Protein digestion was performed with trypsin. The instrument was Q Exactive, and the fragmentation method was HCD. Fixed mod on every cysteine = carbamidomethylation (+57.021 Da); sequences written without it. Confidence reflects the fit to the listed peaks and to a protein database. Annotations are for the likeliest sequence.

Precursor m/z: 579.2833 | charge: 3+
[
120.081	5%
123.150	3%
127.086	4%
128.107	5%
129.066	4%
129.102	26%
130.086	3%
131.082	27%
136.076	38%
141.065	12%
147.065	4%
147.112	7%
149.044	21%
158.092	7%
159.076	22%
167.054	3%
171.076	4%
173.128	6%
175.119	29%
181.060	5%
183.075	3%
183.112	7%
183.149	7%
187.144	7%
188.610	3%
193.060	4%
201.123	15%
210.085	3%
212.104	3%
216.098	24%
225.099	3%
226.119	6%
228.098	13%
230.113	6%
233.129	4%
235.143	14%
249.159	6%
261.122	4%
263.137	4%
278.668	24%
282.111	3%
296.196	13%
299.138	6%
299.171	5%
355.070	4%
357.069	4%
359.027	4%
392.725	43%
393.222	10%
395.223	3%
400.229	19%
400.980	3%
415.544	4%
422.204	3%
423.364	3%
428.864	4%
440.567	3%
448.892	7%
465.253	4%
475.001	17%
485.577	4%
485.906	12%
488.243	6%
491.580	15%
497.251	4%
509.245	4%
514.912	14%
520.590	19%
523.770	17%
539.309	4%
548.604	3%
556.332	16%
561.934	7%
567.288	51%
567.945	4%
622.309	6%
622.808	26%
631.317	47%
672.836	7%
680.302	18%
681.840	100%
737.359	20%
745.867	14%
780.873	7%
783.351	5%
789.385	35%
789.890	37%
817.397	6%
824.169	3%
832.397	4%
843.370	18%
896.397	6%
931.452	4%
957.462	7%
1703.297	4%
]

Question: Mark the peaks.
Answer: 175.12 is y1 +R, 400.23 is y3 +PQ, 556.33 is y4 +R, 278.67 is y4(2+), 392.73 is y6(2+) +LD, 523.77 is y8(2+) +FD, 567.29 is y9(2+) +S, 631.32 is y10(2+) +Q, 681.84 is y11(2+) +T, 745.87 is y12(2+) +Q, 789.39 is y13(2+) +S, 159.08 is b2 +GT, 158.09 is y1-NH3, 539.31 is y4-NH3, 622.31 is y10-H2O(2+), 622.81 is y10-NH3(2+), 672.84 is y11-H2O(2+), 737.36 is y12-NH3(2+), 780.87 is y13-NH3(2+), 141.07 is b2-H2O, 228.10 is b3-H2O, 131.08 is a2, 212.10 is int. QT-H2O, 216.10 is int. SQ, 226.12 is int. PQ, 230.11 is int. QT, 120.08 is imm(F), 789.89 is y13(2+) iso1

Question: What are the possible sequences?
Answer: GTSQTQSFDLDRPQR
How sure: 0.99

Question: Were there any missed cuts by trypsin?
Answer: Count: 0.

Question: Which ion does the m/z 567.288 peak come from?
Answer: Ion y9(2+) is the peak at m/z 567.288: the last 9 residues (SFDLDRPQR), charge 2+.

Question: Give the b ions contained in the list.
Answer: b2.